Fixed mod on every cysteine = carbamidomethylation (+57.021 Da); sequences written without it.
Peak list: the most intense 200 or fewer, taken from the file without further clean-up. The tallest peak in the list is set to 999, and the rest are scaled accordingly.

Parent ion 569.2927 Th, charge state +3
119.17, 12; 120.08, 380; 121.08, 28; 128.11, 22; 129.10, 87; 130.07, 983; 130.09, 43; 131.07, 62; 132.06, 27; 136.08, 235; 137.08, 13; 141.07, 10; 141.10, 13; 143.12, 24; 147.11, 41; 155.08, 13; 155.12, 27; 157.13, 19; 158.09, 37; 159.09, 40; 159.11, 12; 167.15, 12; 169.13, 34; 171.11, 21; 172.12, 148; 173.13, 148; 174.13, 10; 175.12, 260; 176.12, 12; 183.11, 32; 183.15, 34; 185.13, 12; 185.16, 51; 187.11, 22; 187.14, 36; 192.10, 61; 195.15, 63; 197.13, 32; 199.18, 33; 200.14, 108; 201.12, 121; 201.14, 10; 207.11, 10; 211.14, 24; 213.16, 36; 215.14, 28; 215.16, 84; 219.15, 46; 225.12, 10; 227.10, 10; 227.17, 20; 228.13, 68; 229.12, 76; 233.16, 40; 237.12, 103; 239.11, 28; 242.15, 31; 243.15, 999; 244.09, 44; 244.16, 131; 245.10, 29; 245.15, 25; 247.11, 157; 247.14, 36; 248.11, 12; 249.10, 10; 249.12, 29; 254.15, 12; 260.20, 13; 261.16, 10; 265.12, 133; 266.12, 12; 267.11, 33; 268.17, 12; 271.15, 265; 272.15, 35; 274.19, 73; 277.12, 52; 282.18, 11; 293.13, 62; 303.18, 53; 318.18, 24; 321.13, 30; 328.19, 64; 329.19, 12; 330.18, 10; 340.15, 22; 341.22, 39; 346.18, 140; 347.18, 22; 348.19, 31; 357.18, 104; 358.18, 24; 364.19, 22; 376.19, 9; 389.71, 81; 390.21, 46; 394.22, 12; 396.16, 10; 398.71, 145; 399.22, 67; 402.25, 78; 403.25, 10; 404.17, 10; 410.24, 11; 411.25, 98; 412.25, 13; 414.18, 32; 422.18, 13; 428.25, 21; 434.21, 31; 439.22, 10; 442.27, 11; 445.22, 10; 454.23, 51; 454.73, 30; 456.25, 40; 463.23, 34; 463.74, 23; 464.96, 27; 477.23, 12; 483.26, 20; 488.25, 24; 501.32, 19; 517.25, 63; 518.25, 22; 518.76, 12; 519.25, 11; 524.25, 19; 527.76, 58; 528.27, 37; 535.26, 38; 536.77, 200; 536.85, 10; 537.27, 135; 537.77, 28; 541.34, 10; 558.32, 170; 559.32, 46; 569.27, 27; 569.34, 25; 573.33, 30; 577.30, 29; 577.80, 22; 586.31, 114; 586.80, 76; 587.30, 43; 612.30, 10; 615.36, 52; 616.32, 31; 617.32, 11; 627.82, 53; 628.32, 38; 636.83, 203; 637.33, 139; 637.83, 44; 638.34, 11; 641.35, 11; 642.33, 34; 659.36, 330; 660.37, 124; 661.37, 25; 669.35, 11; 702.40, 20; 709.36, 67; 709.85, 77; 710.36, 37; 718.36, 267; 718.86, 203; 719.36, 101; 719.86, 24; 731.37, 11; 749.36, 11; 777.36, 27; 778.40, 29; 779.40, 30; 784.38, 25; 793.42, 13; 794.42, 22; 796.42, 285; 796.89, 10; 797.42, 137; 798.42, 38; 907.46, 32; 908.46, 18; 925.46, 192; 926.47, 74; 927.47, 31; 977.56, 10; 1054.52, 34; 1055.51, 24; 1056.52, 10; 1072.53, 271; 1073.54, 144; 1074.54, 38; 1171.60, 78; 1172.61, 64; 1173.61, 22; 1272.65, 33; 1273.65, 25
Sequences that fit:
1) [Delta:H(2)C(2)]-IMYTVFEHTFHVR 0.85
Theoretical neutral mass: 1704.8446 Da; Precursor mass error: +6.8 ppm; Cleavages seen: 11 of 12; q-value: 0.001; Protein: Glycine--tRNA ligase (GARS1, P41250); Residues: 584-596; Species: Homo sapiens; Neutral mass: 1704.856 Da
Peak assignments: y(1) 175.12 | y(2) 274.19 | y(3) 411.25 | y(4) 558.32 | y(5) 659.36 | y(5)(2+) 330.18 | y(6) 796.42 | y(6)(2+) 398.71 | y(7) 925.46 | y(7)(2+) 463.23 | y(8) 1072.53 | y(8)(2+) 536.77 | y(9) 1171.60 | y(9)(2+) 586.31 | y(10) 1272.65 | y(10)(2+) 636.83 | y(11)(2+) 718.36 | b(2) 271.15 | b(3) 434.21 | b(4) 535.26 | b(8)(2+) 524.25 | y(1)-NH3 158.09 | y(3)-NH3 394.22 | y(5)-H2O 641.35 | y(5)-NH3 642.33 | y(6)-NH3 779.40 | y(6)-H2O(2+) 389.71 | y(7)-H2O 907.46 | y(7)-H2O(2+) 454.23 | y(8)-H2O 1054.52 | y(8)-H2O(2+) 527.76 | y(9)-H2O(2+) 577.30 | y(10)-H2O(2+) 627.82 | y(11)-H2O(2+) 709.36 | b(4)-H2O 517.25 | b(5)-H2O 616.32 | a(2) 243.15 | internal-TV-CO 173.13 | internal-TV-H2O 183.11 | internal-TV 201.12 | internal-VF-CO 219.15 | internal-YT-CO 237.12 | internal-HT 239.11 | internal-YT-H2O 247.11 | internal-VF 247.14 | internal-TF 249.12 | internal-YT 265.12 | internal-FE 277.12 | internal-YTV-H2O 346.18 | internal-TVF 348.19 | internal-VFE-H2O 358.18 | internal-YTV 364.19 | internal-VFE 376.19 | internal-MYT 396.16 | internal-FEH 414.18 | imm F 120.08 | imm Y 136.08 | imm F 13C 121.08 | imm Y 13C 137.08 | internal-TV-CO 13C 174.13 | y(1) 13C 176.12 | a(2) 13C 244.16 | internal-YT-H2O 13C 248.11 | internal-YT 13C 266.12 | b(2) 13C 272.15 | internal-YTV-H2O 13C 347.18 | y(6)-H2O(2+) 13C 390.21 | y(6)(2+) 13C 399.22 | y(3) 13C 412.25 | y(7)-H2O(2+) 13C 454.73 | y(7)(2+) 13C 463.74 | b(4)-H2O 13C 518.25 | b(4)-H2O 13C2 519.25 | y(8)-H2O(2+) 13C 528.27 | y(8)(2+) 13C 537.27 | y(8)(2+) 13C2 537.77 | y(4) 13C 559.32 | y(9)-H2O(2+) 13C 577.80 | y(9)(2+) 13C 586.80 | y(9)(2+) 13C2 587.30 | b(5)-H2O 13C 617.32 | y(10)-H2O(2+) 13C 628.32 | y(10)(2+) 13C 637.33 | y(10)(2+) 13C2 637.83 | y(10)(2+) 13C3 638.34 | y(5) 13C 660.37 | y(5) 13C2 661.37 | y(11)-H2O(2+) 13C 709.85 | y(11)-H2O(2+) 13C2 710.36 | y(11)(2+) 13C 718.86 | y(11)(2+) 13C2 719.36 | y(11)(2+) 13C3 719.86 | y(6) 13C 797.42 | y(6) 13C2 798.42 | y(7)-H2O 13C 908.46 | y(7) 13C 926.47 | y(7) 13C2 927.47 | y(8) 13C 1073.54 | y(8) 13C2 1074.54 | y(9) 13C 1172.61 | y(9) 13C2 1173.61 | y(10) 13C 1273.65

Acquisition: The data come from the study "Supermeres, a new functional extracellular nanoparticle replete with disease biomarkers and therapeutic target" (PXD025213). Organism(s): Homo sapiens. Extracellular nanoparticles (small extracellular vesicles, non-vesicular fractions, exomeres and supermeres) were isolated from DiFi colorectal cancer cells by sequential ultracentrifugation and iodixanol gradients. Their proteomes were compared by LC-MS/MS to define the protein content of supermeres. Protein digestion was performed with trypsin. Instrument: Q Exactive Plus; fragmentation: HCD.